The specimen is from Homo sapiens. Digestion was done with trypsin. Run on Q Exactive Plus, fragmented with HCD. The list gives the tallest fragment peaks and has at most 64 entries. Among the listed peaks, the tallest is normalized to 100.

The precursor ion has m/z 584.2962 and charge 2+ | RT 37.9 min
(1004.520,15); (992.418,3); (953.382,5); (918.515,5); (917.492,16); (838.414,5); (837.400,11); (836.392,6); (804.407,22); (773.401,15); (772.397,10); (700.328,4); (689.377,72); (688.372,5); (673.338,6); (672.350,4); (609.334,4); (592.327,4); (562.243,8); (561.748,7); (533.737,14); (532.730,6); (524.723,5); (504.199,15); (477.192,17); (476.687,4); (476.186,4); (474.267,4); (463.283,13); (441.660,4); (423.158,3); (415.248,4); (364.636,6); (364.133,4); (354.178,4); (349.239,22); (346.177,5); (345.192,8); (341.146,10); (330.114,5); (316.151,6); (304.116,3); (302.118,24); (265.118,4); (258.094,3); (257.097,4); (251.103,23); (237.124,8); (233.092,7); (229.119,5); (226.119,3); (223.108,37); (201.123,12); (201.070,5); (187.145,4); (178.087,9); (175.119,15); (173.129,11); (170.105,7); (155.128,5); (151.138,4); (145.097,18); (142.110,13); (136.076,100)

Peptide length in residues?
Length: 10 residues.

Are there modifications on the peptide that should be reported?
Yes. On the peptide: a SILAC label on K10.

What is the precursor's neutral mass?
With 1.00728 as the proton mass, (m/z − 1.00728) × 2 = 1166.578 Da.

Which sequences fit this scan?
YSLDPENPTK[Label:2H(4)] (confidence 99%)

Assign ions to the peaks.
136.076 [imm(Y)], 689.377 [y6], 223.108 [a2], 251.103 [b2], 349.239 [y3], 804.407 [y7], 917.492 [y8], 1004.520 [y9], 463.283 [y4], 201.123 [int(SL)], 173.129 [int(SL-CO)], 341.146 [int(PEN)], 345.192 [y6++], 233.092 [b2-H2O], 316.151 [int(SLD)], 346.177 [b3-H2O], 229.119 [int(LD)], 151.138 [y1], 672.350 [y6-NH3], 592.327 [y5]

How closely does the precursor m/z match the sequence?
The calculated m/z equals 584.2951; accordingly, the error equals +1.8 ppm.

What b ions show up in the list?
b2.

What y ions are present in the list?
y1, y3, y4, y5, y6, y7, y8 and y9.

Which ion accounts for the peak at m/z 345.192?
The ion observed at m/z 345.192 is y6++. It represents the last 6 residues (PENPTK), charge 2+.